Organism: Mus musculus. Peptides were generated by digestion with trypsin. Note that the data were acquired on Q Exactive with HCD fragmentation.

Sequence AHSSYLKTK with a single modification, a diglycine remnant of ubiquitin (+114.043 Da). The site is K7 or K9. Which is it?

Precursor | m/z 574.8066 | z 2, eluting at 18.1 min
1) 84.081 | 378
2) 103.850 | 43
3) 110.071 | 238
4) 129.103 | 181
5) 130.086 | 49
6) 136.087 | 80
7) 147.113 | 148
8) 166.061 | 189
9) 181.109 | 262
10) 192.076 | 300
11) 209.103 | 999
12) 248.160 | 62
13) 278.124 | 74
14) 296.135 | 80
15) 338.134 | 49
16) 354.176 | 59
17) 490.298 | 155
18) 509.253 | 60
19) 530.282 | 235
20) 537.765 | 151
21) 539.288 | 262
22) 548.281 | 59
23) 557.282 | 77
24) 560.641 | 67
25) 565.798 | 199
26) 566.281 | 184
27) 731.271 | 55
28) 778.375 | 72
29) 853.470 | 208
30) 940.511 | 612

K7 carries the modification: AHSSYLK[+114.0429]TK. The ions y1 at 147.113 and y2 at 248.160 fit K7 and not K9.

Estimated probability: 99%
Fragment assignments: 84.081 imm. K-NH3, 110.071 imm. H, 129.103 y1-H2O, 130.086 y1-NH3, 147.113 y1, 181.109 a2, 209.103 b2, 248.160 y2, 278.124 b3-H2O, 296.135 b3, 338.134 internal-SSY, 490.298 y3, 530.282 y8-H2O^2, 539.288 y8^2, 565.798 p-H2O^2, 853.470 y6, 940.511 y7